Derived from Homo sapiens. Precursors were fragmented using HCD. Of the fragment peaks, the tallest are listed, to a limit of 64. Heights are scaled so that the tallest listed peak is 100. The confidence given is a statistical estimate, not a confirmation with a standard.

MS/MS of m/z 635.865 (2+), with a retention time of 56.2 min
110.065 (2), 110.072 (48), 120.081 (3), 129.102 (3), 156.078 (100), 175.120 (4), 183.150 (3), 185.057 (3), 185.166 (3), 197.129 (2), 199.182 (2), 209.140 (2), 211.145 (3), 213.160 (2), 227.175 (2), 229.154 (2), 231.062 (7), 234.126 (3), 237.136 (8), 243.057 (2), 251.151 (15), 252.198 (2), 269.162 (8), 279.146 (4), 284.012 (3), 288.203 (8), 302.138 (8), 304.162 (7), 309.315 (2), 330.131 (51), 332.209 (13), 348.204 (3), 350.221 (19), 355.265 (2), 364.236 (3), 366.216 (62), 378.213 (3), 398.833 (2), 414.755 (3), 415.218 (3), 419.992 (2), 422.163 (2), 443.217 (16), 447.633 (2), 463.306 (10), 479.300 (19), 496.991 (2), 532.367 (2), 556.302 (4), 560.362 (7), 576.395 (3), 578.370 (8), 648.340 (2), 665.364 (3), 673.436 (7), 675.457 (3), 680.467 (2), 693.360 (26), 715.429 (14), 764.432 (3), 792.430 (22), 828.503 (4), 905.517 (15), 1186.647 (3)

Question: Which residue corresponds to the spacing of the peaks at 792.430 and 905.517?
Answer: The interval measures 113.087 and matches leucine or isoleucine (L/I), residue mass 113.084.

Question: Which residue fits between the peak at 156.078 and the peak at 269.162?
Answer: The gap equals 113.084 and corresponds to leucine or isoleucine (L/I), which has a residue mass of 113.084.

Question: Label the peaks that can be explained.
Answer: 110.07 is imm(H); 156.08 is y1; 183.15 is int. LP-CO; 185.17 is int. VI-CO; 199.18 is int. IL-CO; 209.14 is int. HV-CO; 211.15 is int. LP; 213.16 is int. VI; 227.18 is int. IL; 231.06 is b2; 237.14 is int. HV; 251.15 is y2-H2O; 269.16 is y2; 302.14 is a3; 330.13 is b3; 348.20 is y3-H2O; 350.22 is int. LHV; 364.24 is int. ILH; 366.22 is y3; 414.76 is y7^2+; 415.22 is a4; 443.22 is b4; 463.31 is int. VILH; 479.30 is y4; 556.30 is b5; 578.37 is y5; 665.36 is a6; 693.36 is b6; 715.43 is y6; 764.43 is a7; 792.43 is b7; 905.52 is b8

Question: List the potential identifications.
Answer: DDVILHVLPLH
Assignment confidence: 0.99

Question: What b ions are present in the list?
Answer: b2, b3, b4, b5, b6, b7 and b8.

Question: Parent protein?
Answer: Malonate--CoA ligase ACSF3, mitochondrial (ACSF3, Q4G176), residues 235 to 245.

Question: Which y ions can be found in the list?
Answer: y1, y2, y3, y4, y5, y6 and y7.